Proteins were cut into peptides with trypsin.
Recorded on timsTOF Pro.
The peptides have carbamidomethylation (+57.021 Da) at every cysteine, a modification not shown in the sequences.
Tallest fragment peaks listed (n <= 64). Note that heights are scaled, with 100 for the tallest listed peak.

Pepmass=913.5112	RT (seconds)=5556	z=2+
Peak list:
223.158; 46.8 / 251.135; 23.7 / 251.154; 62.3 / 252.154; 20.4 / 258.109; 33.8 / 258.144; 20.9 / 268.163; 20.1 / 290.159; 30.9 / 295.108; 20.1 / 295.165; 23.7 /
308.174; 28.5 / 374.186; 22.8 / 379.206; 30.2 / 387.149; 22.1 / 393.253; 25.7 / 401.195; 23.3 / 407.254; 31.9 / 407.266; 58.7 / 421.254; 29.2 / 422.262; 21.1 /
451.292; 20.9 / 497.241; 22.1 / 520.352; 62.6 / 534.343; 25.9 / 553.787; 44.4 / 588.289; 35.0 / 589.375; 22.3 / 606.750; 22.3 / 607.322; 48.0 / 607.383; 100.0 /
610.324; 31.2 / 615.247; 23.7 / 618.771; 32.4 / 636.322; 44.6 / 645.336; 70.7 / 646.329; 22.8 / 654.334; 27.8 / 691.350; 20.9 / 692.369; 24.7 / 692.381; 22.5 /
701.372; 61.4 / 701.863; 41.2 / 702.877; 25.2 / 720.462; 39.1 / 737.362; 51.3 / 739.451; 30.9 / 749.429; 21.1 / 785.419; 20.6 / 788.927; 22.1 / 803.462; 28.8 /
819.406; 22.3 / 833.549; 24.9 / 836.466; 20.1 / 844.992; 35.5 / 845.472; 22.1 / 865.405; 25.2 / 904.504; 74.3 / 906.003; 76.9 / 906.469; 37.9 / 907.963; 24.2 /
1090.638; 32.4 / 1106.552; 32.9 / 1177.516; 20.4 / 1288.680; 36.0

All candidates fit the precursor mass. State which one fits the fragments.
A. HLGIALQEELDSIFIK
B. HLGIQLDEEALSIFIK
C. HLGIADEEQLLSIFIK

C = HLGIADEEQLLSIFIK.

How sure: secure, 99%
Peak annotations: a2+ 223.158, b2+ 251.154, internal EQ 258.109, b3-H2O+ 290.159, b3+ 308.174, internal EEQ 387.149, y3+ 407.266, b4+ 421.254, b9++ 497.241, y4+ 520.352, b10++ 553.787, y5-H2O+ 589.375, b6+ 607.322, y5+ 607.383, b11++ 610.324, b13-H2O++ 701.372, b13-NH3++ 701.863, y6+ 720.462, y7+ 833.549, y15-NH3++ 836.466, y15++ 844.992, b8+ 865.405, prec-H2O++ 904.504, y9+ 1090.638, b10+ 1106.552